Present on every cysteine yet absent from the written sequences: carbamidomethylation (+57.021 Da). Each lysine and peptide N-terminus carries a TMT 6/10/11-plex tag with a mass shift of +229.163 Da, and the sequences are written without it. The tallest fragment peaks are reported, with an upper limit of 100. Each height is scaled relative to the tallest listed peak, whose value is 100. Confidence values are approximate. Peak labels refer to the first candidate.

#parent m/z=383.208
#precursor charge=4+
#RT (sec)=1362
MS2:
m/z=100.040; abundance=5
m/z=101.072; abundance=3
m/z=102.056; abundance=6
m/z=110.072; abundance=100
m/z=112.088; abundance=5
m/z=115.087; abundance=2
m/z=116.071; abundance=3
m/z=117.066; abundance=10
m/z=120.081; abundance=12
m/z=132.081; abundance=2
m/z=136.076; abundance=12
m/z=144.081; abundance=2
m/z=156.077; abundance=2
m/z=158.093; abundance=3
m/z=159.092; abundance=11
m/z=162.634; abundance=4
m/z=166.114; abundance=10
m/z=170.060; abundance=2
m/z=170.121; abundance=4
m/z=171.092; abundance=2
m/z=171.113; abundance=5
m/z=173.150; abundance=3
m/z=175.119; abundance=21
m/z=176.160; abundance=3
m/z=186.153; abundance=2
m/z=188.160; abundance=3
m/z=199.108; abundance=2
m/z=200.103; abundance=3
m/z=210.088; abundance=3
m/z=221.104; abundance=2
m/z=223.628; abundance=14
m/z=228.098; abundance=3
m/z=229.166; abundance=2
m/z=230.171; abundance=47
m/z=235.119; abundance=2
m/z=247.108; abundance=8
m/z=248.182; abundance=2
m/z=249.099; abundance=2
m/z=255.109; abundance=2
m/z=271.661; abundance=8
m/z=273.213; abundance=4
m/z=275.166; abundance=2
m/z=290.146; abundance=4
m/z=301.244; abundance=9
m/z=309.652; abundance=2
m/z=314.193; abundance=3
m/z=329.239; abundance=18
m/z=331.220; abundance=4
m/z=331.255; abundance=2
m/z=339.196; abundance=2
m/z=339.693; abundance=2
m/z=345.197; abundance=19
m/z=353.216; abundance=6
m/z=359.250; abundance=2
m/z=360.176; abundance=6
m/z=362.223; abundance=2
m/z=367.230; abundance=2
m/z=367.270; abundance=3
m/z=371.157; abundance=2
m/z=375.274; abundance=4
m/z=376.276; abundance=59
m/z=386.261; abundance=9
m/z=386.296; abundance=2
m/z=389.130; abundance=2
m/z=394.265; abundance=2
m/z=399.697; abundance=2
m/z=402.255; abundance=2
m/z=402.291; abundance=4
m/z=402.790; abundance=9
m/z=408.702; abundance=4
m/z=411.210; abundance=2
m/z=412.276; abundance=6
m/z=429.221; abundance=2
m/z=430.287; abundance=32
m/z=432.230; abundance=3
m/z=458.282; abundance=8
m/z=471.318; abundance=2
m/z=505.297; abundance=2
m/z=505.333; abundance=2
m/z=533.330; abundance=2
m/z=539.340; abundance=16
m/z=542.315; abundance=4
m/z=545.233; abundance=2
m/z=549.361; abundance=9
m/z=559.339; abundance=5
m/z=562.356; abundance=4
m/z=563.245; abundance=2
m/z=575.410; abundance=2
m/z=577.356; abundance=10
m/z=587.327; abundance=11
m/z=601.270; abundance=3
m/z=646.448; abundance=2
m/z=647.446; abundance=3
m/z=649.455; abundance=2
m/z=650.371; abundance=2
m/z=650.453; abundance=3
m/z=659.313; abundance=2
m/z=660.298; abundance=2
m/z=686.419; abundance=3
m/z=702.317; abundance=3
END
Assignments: 110.072 = imm. H, 112.088 = imm. R-17, 120.081 = imm. F, 158.093 = y1-17, 166.114 = y2^2+, 171.113 = int PT-28, 175.119 = y1, 199.108 = int PT, 223.628 = y3^2+, 230.171 = tag ion, 235.119 = int HP, 301.244 = a1, 309.652 = y5^2+, 314.193 = y2-17, 329.239 = b1, 331.220 = y2, 360.176 = y6^2+, 371.157 = int PTGD, 389.130 = int TGDD, 399.697 = y7-18^2+, 402.291 = a2, 408.702 = y7^2+, 412.276 = b2-18, 429.221 = y3-17, 430.287 = b2, 549.361 = a3, 559.339 = b3-18, 577.356 = b3, 601.270 = y5-17, 702.317 = y6-17
Match: VTFHPTGDDRR
Probability correct: 0.99
Modifications: only the fixed ones | Calculated mass: 1528.7949 Da | Intensity explained: 51% | From protein: Collagen alpha-1(XII) chain (Col12a1, Q60847) | Residues whose order the peaks leave open: G7-D8

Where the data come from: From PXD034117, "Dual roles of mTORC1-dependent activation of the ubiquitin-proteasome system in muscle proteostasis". The biological source of the sample is Mus musculus. The sample: material: skeletal muscle. Protein digestion was performed with trypsin. Instrument: Q Exactive HF.